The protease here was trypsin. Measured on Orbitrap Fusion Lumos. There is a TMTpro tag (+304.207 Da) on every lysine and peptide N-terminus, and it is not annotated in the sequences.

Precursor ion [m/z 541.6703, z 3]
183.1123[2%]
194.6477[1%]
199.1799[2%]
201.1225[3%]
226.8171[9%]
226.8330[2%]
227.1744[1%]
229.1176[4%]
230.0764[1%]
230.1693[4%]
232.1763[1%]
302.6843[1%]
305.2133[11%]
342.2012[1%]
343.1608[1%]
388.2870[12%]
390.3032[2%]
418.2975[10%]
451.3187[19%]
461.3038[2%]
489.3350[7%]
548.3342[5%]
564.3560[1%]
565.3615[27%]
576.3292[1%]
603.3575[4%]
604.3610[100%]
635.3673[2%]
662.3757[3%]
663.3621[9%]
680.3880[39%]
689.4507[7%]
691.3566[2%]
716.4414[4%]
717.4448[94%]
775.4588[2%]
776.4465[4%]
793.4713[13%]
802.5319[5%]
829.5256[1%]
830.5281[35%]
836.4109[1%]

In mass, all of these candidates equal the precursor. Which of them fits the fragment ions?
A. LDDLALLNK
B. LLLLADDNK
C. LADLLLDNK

LADLLLDNK, choice C. Matched b and y ions by option: 4 for A, 5 for B and 10 for C.

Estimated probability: 99%
Peak annotations: 199.1799 int LL-28 | 201.1225 int DL-28 | 227.1744 int LL | 229.1176 int DL | 230.0764 int DN | 305.2133 cleaved tag | 342.2012 int DLL | 343.1608 int LDN | 390.3032 a1 | 418.2975 b1 | 451.3187 y1 | 489.3350 b2 | 548.3342 y2-17 | 565.3615 y2 | 603.3575 y8^2+ | 604.3610 b3 | 662.3757 y3-18 | 663.3621 y3-17 | 680.3880 y3 | 689.4507 a4 | 717.4448 b4 | 775.4588 y4-18 | 776.4465 y4-17 | 793.4713 y4 | 802.5319 a5 | 830.5281 b5